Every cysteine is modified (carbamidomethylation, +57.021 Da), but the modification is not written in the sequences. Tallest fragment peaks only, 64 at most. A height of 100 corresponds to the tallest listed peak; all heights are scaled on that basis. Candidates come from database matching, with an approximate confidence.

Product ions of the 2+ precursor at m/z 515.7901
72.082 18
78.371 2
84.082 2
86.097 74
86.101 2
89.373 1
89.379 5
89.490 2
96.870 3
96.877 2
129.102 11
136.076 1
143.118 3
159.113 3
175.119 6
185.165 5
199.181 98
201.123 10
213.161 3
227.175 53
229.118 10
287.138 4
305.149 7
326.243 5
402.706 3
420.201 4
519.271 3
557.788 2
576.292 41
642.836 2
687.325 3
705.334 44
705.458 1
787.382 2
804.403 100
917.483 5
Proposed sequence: LIVEGVNMR
Certainty: 99%
PTMs: none
Elemental formula: C44H79N13O13S
Calculated monoisotopic mass: 1029.5641 Da
Precursor mass error: +1.5 ppm
Residues the ladder does not order: N7-M8
Peak annotations:
ion	m/z
y1	175.119
y3	420.201
y4	519.271
y5	576.292
y6	705.334
y7	804.403
y7(2+)	402.706
y8	917.483
b2	227.175
b3	326.243
y6-H2O	687.325
y7-NH3	787.382
a2	199.181
int(IV-CO)	185.165
int(VE-CO)	201.123
int(IV)	213.161
int(VE)	229.118
immonium V	72.082
immonium L/I	86.097

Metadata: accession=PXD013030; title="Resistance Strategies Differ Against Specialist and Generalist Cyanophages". Recorded for this sample: organism: Synechococcus; treatment: cyanophage infection. Digestion: trypsin. The measurements used Q Exactive as the mass spectrometer and HCD for fragmentation.